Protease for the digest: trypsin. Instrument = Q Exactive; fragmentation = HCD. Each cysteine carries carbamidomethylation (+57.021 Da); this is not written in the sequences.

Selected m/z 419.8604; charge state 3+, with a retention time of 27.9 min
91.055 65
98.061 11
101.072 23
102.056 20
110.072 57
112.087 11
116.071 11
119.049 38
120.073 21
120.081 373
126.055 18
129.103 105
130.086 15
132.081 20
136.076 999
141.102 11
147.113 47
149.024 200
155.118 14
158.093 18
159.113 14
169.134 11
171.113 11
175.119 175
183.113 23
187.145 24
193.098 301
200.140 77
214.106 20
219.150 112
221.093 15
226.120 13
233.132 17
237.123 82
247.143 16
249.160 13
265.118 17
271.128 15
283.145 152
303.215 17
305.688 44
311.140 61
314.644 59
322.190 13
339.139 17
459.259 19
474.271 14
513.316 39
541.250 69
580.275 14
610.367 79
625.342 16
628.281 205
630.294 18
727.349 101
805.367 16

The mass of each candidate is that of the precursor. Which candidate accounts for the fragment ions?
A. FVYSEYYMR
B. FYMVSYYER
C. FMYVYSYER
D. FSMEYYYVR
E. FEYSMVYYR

Answer: B
Matched fragment ions of the b and y series: 2 for A, 5 for B, 2 for C, 1 for D and 1 for E.

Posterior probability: 85%
Peak labels:
| m/z | ion |
|---|---|
| 102.056 | immonium E |
| 112.087 | immonium R-NH3 |
| 120.081 | immonium F |
| 136.076 | immonium Y |
| 158.093 | y1-NH3 |
| 175.119 | y1 |
| 283.145 | a2 |
| 311.140 | b2 |
| 541.250 | b4 |
| 628.281 | b5 |
| 630.294 | y4 |